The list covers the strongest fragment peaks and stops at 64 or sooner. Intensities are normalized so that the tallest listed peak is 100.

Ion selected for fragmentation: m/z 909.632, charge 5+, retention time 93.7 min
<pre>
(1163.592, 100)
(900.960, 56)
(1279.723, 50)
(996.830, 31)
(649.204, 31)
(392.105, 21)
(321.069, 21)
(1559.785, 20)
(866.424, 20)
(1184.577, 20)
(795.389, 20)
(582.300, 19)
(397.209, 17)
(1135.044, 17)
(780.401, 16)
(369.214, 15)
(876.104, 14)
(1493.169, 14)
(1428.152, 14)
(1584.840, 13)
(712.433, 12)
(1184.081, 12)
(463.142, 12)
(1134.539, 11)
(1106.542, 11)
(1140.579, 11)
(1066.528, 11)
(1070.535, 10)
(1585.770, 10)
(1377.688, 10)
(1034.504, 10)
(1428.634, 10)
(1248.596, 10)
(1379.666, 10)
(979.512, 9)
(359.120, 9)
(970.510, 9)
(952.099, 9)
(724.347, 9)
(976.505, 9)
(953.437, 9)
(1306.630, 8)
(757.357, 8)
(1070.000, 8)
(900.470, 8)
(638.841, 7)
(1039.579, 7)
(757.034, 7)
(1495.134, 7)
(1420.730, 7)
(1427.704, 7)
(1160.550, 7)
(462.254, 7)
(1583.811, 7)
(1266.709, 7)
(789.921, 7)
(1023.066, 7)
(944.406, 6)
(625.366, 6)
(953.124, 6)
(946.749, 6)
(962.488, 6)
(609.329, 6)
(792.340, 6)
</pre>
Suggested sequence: unassigned
Neutral mass: 4543.124 Da

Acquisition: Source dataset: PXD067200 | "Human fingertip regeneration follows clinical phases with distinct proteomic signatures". Sample organism: Homo sapiens. Human fingertip amputations were treated with a silicone finger cap with a reservoir from which wound fluid was collected at regular intervals during regeneration. Wound fluid proteomes were profiled by gel-based LC-MS/MS to characterize four clinically defined regeneration phases (coagulation, hypergranulation, proliferation, epithelialization). Each wound fluid sample was separated on a gel and cut into several regions that were measured separately. Recorded for this sample: material: wound fluid; clinical group: fingertip amputation wound; treatment: silicone finger cap. Cleavage enzyme: trypsin. Instrument of acquisition: Q Exactive HF.